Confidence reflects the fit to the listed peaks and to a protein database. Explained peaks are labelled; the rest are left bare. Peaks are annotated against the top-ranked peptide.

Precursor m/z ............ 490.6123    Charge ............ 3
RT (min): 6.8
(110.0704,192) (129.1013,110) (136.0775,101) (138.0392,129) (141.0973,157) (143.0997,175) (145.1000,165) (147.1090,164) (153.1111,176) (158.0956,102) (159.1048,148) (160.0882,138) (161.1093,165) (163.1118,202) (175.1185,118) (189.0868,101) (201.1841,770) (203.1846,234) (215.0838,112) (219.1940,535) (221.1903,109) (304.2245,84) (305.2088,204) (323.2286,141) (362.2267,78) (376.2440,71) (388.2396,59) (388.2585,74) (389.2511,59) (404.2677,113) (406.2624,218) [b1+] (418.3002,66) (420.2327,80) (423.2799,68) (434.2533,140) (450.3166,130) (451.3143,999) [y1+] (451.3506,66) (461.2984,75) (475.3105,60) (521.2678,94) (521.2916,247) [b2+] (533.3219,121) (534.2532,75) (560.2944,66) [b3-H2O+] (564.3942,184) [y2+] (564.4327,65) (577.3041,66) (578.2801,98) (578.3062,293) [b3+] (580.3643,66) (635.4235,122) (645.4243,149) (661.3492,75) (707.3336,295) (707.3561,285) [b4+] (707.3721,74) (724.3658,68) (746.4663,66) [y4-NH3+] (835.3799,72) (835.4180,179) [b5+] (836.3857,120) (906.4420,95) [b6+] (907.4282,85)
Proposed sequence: [iTRAQ8plex]-TDGEQALK[iTRAQ8plex]
P(correct): 0.99
Modified residues: an iTRAQ 8-plex tag on the N-terminus and an iTRAQ 8-plex tag on K8
Error: -13.3 ppm
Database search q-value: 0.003
Observed mass: 1468.815 Da
Order not fixed by the main ion series: none

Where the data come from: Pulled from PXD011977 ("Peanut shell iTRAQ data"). Biological source: Arachis hypogaea. Experimental condition: run type: fraction series; material: shell; extract: high-pH reversed-phase peptide fraction; itraq channels: mixed treatment conditions. The digestion used trypsin. Source instrument: TripleTOF 5600.